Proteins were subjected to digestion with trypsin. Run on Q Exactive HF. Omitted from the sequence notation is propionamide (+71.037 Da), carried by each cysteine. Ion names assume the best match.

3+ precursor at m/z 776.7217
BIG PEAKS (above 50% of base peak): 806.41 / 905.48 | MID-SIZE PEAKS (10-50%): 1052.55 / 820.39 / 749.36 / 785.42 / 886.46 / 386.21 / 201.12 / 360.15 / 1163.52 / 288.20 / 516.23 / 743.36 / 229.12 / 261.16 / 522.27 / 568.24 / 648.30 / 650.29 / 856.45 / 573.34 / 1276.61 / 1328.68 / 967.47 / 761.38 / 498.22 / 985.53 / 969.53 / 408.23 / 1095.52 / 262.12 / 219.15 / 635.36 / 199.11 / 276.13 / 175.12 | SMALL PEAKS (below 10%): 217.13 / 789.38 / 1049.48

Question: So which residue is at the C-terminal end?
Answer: K = lysine.

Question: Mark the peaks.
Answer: 806.41 [y7], 905.48 [y8], 1052.55 [y9], 201.12 [a2], 1163.52 [b11], 516.23 [b5], 229.12 [b2], 261.16 [y2], 522.27 [y4], 648.30 [PTTSFN internal], 1276.61 [b12], 498.22 [b5-H2O], 408.23 [y3], 262.12 [FN internal], 635.36 [y5], 199.11 [PT internal], 789.38 [y7-NH3], 1049.48 [b10]

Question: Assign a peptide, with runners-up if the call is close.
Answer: VEGTEPTTSFNLFVGNLNFNK (confidence 0.99)

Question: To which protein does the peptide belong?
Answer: Nucleolin (NCL, E1B8K6), residues 308 to 328.

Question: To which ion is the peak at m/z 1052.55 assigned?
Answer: It is y9 at m/z 1052.55: the last 9 residues (FVGNLNFNK), charge 1+.